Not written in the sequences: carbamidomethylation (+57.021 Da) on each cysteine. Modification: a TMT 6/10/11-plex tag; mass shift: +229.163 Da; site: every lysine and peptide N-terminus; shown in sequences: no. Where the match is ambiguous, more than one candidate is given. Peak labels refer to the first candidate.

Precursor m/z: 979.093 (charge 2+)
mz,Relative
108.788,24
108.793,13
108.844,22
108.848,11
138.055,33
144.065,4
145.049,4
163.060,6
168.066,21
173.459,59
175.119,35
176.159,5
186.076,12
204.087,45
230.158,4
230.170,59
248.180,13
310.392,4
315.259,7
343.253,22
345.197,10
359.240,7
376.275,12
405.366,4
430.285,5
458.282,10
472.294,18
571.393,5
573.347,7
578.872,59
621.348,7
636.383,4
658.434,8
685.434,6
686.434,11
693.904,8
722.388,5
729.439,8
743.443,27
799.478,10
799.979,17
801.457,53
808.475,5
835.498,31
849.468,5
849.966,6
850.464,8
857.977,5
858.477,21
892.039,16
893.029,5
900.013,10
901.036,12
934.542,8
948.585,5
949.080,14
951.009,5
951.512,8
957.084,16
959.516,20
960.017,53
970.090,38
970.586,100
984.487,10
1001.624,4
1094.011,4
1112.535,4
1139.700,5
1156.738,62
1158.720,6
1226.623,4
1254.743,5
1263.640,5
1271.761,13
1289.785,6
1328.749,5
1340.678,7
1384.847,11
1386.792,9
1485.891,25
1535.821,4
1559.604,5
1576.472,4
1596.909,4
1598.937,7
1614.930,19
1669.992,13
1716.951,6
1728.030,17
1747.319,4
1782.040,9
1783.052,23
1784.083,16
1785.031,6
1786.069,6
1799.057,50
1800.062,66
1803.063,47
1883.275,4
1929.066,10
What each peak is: y1 +R 175.119 | y3 +AI 359.240 | y5 +VL 571.393 | y6 +N 685.434 | y7 +N 799.478 | y8 +K 1156.738 | y8^2 578.872 | y9 +D 1271.761 | y9^2 636.383 | y10 +L 1384.847 | y12 +ET 1614.930 | b1 +L 343.253 | b2 +E 472.294 | b3 +T 573.347 | b4 +L 686.434 | b5 +D 801.457 | b6 +K 1158.720 | b8 +NN 1386.792 | b8^2 693.904 | b9^2 +V 743.443 | b10 +L 1598.937 | b10^2 799.979 | b11 +A 1669.992 | b11^2 835.498 | b12 +I 1783.052 | b12^2 892.039 | y8-NH3 1139.700 | y12-H2O 1596.909 | b7-H2O 1254.743 | a1 315.259 | a4 658.434 | precursor-H2O^2 970.090 | precursor-NH3^2 970.586 | tag ion 230.170
Putative peptide: LETLDKNNVLAIR [99%]
Modifications: only the fixed ones | Molecular formula: C81[13C]8H155N21[15N]2O25 | Bond coverage: 12 of 12 | Organism: Homo sapiens

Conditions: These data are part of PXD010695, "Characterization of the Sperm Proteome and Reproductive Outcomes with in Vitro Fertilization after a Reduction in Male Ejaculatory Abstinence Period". Organism: Homo sapiens. The sample: material: sperm from semen; clinical group: normal. Digested with trypsin. Instrument: Orbitrap Fusion; fragmentation: HCD.